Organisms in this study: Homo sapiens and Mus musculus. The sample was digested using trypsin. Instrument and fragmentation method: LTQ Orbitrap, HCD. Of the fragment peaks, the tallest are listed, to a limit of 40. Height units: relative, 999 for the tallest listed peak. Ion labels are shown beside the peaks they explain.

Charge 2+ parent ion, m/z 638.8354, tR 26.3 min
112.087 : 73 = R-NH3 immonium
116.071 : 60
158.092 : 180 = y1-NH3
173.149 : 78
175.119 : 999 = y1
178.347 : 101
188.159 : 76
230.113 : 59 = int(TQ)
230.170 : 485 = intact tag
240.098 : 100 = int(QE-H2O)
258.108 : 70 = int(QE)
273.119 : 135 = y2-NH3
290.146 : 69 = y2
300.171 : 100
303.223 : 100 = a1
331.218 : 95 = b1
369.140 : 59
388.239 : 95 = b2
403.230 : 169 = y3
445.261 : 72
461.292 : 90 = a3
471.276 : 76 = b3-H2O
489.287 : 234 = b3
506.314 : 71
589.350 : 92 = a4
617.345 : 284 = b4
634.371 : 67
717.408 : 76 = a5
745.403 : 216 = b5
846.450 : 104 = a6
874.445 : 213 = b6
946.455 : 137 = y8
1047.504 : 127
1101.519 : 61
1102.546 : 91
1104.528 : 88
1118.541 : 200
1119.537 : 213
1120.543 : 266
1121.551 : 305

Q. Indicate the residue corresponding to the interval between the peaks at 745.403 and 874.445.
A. The gap comes to 129.042. The residue that fits is glutamate (E), residue mass 129.043.

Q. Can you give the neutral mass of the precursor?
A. The value is 1275.656 Da, the product of (m/z − 1.00728) and 2.

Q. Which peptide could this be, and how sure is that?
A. [TMT6plex]-TGTQQELDR, 99%

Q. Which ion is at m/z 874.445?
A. The ion observed at m/z 874.445 is b6. It represents the first 6 residues (TGTQQE), charge 1+.

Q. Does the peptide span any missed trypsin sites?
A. There are none.

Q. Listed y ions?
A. y1, y2, y3 and y8.